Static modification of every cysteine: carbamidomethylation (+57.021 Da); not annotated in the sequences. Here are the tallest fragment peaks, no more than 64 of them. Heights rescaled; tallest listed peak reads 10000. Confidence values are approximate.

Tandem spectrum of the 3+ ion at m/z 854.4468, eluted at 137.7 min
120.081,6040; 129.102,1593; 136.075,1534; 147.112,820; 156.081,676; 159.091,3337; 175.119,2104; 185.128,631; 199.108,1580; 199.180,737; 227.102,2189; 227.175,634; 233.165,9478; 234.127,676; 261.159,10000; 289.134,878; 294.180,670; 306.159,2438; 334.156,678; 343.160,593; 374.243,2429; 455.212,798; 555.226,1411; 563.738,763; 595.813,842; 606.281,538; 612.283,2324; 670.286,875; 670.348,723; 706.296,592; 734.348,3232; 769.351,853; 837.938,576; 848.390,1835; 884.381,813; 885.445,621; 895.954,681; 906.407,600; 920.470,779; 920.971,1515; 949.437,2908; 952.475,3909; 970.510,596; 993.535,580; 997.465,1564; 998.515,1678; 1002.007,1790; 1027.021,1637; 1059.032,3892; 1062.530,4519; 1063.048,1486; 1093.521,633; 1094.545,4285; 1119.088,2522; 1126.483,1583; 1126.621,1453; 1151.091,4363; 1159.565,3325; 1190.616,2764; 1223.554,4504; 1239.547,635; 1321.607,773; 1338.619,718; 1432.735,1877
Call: FLLANVNDLEEIKLTNPSM(ox)IDR
Confidence in the match: 0.99
Calculated monoisotopic mass: 2560.3207 Da
Mass error: -0.8 ppm
Matched intensity: 62%
Bonds covered: 13 of 21
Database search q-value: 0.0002
Residues whose order the peaks leave open: F1-L2, N7-D8, L9-E10, E11-I12, P17-D21
Ions assigned: 120.081 imm F, 175.119 y1, 185.128 internal-LA, 199.180 internal-LL-28, 227.175 internal-LL, 233.165 a2, 261.159 b2, 343.160 internal-NDL, 374.243 b3, 595.813 y10^2, 670.348 y6-64, 734.348 y6, 837.938 y14^2, 848.390 y7, 885.445 y8-64, 920.470 y16-64^2, 920.971 y16-64^2 13C, 949.437 y8, 952.475 y16^2, 1002.007 y17^2, 1059.032 y18^2, 1062.530 y9, 1094.545 y19^2, 1119.088 y20-64^2, 1126.621 y10-64, 1151.091 y20^2, 1190.616 y10, 1432.735 y12
Further peaks fit a co-eluting peptide: WFNTNYHYIVPELDVNM(ox)DFK/3 at m/z 854.40, with 147.112 y1, 294.180 y2, 334.156 b2, 670.286 y5, 769.351 y6, 884.381 y7, 997.465 y8, 1223.554 y10, 1338.619 b10

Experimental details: Species of origin: Nautilia sp. PV-1. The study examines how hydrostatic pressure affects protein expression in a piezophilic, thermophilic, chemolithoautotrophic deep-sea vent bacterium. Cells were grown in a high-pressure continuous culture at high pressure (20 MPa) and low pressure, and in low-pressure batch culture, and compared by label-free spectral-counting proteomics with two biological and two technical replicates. The protease used was trypsin. Run on Q Exactive HF.